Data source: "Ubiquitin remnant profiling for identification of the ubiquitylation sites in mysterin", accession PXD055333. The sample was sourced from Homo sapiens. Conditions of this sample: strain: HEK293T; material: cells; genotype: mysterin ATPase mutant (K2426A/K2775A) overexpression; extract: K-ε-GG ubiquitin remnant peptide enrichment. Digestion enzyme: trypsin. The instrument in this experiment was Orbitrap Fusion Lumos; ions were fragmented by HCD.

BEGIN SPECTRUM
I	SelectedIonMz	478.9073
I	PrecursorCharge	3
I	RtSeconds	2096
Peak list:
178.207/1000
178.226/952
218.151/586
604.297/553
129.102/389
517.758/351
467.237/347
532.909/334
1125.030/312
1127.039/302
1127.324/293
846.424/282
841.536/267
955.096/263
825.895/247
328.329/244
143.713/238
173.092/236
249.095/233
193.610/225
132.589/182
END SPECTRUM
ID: EAISTSK[+114.0429]EQEAK, probability 90%
Modifications: a diglycine remnant of ubiquitin on K7
Mass error: +0.2 ppm
Explained intensity: 35%
Source protein: Synaptosomal-associated protein 29 (SNAP29, O95721)
Observed mass: 1433.700 Da
Order not shown by the fragments: E1-S4, E8-E10, A11-K12
What each peak is: 129.102 y1-H2O; 173.092 a2; 218.151 y2; 467.237 y7(2+); 517.758 y8(2+); 604.297 y5; 846.424 y6